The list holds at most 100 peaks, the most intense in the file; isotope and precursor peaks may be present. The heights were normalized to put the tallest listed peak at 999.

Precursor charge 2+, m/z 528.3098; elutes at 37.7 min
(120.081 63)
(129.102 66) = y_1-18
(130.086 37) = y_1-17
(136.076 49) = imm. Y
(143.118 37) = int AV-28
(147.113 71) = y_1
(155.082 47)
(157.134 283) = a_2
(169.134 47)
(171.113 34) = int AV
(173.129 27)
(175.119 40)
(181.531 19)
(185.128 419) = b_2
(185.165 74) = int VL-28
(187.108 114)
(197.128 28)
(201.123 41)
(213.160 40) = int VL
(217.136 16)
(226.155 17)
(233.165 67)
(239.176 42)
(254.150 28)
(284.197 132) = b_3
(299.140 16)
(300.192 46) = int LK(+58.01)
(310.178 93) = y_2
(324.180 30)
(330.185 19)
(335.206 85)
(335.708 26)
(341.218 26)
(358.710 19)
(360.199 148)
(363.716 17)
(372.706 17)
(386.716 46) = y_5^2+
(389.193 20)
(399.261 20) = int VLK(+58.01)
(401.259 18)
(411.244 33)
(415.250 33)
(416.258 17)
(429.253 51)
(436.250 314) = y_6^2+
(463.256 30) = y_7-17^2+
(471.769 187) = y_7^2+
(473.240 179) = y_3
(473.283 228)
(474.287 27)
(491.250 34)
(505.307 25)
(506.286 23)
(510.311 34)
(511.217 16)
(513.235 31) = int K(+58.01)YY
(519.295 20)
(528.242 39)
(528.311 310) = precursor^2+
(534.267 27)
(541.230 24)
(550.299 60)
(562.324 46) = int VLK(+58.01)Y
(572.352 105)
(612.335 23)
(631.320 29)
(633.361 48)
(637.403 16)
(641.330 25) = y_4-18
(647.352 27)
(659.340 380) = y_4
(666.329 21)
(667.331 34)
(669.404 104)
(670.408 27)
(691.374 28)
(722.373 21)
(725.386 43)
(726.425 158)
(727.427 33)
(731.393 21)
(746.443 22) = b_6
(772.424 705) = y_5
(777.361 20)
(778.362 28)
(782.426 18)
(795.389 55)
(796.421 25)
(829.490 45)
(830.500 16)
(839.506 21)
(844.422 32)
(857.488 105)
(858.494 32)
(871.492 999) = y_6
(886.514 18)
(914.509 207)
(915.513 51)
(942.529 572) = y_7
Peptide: LAVLK(+58.01)YYK (75%)

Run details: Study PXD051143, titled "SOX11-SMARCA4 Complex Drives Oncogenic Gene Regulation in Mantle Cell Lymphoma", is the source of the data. Source organism: Homo sapiens. Conditions of this sample: strain: JVM2; material: nuclear protein extract; genotype: BioID2 only (control); treatment: doxycycline 0.1 ug/mL and biotin 50 uM; time: 24 h; extract: streptavidin pull-down of biotinylated proteins. Protease: trypsin. Fragmentation by HCD; spectra measured on Orbitrap Fusion Lumos.